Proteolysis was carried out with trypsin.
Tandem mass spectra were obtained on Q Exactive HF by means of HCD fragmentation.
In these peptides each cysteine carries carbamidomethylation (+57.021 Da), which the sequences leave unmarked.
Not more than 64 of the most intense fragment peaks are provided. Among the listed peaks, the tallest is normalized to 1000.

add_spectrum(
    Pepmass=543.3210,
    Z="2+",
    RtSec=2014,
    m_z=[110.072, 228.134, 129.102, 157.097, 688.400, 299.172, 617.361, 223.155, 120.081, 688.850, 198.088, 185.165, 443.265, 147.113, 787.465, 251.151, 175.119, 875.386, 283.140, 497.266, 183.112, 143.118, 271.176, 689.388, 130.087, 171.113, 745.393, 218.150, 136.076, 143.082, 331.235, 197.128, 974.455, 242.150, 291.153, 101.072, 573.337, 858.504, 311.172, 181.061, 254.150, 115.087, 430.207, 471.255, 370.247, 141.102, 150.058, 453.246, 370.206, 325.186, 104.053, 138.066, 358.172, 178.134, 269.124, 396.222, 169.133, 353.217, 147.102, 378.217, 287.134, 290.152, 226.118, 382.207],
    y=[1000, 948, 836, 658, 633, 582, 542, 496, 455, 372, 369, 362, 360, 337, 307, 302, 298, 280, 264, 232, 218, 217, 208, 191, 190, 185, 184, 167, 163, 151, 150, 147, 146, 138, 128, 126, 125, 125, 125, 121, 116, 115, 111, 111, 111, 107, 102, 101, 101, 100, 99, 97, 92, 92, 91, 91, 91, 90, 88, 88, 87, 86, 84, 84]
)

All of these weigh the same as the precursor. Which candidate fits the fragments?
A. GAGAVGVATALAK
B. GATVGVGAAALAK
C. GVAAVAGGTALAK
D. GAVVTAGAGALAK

C, peptide GVAAVAGGTALAK. Looking at matched b and y ions, we get 3 for A, 3 for B, 10 for C and 5 for D.

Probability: 0.99
Annotation: 129.102 -> a2 | 130.087 -> y1-NH3 | 147.113 -> y1 | 157.097 -> b2 | 218.150 -> y2 | 228.134 -> b3 | 242.150 -> internal VAA | 271.176 -> a4 | 287.134 -> internal AGGT | 299.172 -> b4 | 331.235 -> y3 | 617.361 -> y7 | 688.400 -> y8 | 787.465 -> y9 | 858.504 -> y10